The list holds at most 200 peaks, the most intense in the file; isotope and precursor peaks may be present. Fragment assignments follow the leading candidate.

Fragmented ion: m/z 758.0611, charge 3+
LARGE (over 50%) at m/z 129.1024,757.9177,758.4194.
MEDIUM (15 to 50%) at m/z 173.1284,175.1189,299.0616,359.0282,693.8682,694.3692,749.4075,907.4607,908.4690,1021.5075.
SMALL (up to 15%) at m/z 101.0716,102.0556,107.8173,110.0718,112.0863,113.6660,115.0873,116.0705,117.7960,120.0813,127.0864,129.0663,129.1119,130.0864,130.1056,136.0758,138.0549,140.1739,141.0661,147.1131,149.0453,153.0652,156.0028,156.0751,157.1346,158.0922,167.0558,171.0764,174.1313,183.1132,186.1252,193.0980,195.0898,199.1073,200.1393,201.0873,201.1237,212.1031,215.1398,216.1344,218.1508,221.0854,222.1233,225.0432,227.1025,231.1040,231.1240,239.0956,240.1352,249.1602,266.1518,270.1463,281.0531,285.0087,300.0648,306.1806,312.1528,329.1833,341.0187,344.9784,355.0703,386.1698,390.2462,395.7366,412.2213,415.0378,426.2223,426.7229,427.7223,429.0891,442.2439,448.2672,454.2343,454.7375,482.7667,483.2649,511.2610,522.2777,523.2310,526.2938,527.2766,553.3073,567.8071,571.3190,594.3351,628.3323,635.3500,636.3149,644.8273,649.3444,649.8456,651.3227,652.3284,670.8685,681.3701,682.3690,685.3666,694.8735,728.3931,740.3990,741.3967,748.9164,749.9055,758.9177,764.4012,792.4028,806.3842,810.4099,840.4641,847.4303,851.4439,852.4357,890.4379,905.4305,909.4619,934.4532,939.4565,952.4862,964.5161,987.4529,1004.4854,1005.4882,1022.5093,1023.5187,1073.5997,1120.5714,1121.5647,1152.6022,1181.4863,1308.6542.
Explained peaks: y1 +R (175.1189), y3 +SK (390.2462), y4 +Y (553.3073), y5 +Q (681.3701), y6 +E (810.4099), y7 +P (907.4607), y7^2 (454.2343), y8 +N (1021.5075), y8^2 (511.2610), y9 +V (1120.5714), y11 +ST (1308.6542), b2 +TV (201.1237), b6 (594.3351), b9 +GAE (851.4439), b9^2 (426.2223), b10 +I (964.5161), b10^2 (482.7667), b12 +ST (1152.6022), y1-17 (158.0922), y6-18 (792.4028), y7-17 (890.4379), y8-17 (1004.4854), b2-18 (183.1132), b4-18 (448.2672), b12-18^2 (567.8071), a2 (173.1284), internal TVNP (412.2213), immonium Q (101.0716), immonium E (102.0556), immonium H (110.0718), immonium R-17 (112.0863), immonium R (129.1119), immonium Y (136.0758), a2 isotope (174.1313), b9^2 isotope (426.7229), y7^2 isotope (454.7375), b10^2 isotope (483.2649), y5 isotope (682.3690), y7 isotope (908.4690), y8-17 isotope (1005.4882), y8 isotope (1022.5093), y8 2nd isotope (1023.5187)
Sequence: TVKHGAGAEISTVNPEQYSKR
ID confidence: secure
Modified residues: none | Theoretical neutral mass: 2271.1608 Da | Mass error: +0.3 ppm | Intensity explained: 34% | Cleavages seen: 12 of 20 | Residues whose order the peaks leave open: T1-V2, K3-A6, G7-E9, S11-T12, S19-K20

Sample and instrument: Sample species: Homo sapiens. The sample: material: peripheral blood mononuclear cells; treatment: inflammatory stimulation; extract: cytoplasmic protein fraction; method: Q Exactive, shotgun LC-MS/MS. Digestion of the proteins employed trypsin. Fragmentation used: HCD.